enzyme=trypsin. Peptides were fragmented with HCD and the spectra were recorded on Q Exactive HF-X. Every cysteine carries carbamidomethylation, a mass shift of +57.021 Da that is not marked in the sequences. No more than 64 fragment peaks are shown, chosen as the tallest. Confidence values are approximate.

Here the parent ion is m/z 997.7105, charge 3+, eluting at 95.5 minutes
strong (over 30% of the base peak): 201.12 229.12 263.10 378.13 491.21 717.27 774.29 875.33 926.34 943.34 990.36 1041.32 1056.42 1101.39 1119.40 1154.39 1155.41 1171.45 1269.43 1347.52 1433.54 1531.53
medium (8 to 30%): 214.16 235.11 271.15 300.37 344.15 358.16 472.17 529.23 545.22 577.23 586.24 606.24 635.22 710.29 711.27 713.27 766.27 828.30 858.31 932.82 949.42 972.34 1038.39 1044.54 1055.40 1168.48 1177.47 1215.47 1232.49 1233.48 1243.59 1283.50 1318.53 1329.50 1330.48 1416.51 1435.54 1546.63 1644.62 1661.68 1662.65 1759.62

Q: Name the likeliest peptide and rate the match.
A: RNEES[+79.9663]DDDLDFDIDLEDTGGDHQM[+15.9949]N (confidence 99%)

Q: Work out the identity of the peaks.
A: [(201.12, "int DL-CO"), (229.12, "int DL"), (235.11, "int DF-CO"), (263.10, "int DF"), (271.15, "b2"), (344.15, "int DDL"), (358.16, "int DLE"), (378.13, "int DFD"), (472.17, "b8-H3PO4(2+)"), (529.23, "b4"), (545.22, "y4"), (586.24, "b10-H3PO4(2+)"), (635.22, "b10(2+)"), (713.27, "b6-H3PO4"), (717.27, "y6"), (766.27, "b12(2+)"), (774.29, "y7"), (828.30, "b7-H3PO4"), (858.31, "y8-NH3"), (875.33, "y8"), (943.34, "b8-H3PO4"), (972.34, "y9-H2O"), (990.36, "y9"), (1041.32, "b8"), (1055.40, "y10-CH4SO"), (1056.42, "b9-H3PO4"), (1101.39, "y10-H2O"), (1119.40, "y10"), (1154.39, "b9"), (1168.48, "y11-CH4SO"), (1171.45, "b10-H3PO4"), (1215.47, "y11-NH3"), (1232.49, "y11"), (1269.43, "b10"), (1283.50, "b22-H2O(2+)"), (1318.53, "b11-H3PO4"), (1329.50, "y12-H2O"), (1330.48, "y12-NH3"), (1347.52, "y12"), (1416.51, "b11"), (1433.54, "b12-H3PO4"), (1531.53, "b12"), (1546.63, "b13-H3PO4"), (1644.62, "b13"), (1661.68, "b14-H3PO4"), (1759.62, "b14")]

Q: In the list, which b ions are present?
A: b2, b4, b8, b9, b10, b11, b12, b13 and b14.

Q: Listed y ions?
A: y4, y6, y7, y8, y9, y10, y11 and y12.

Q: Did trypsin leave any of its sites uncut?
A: missed=1; after R1.

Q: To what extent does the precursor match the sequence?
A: The calculated m/z equals 997.7084; accordingly, the error equals +2.1 ppm.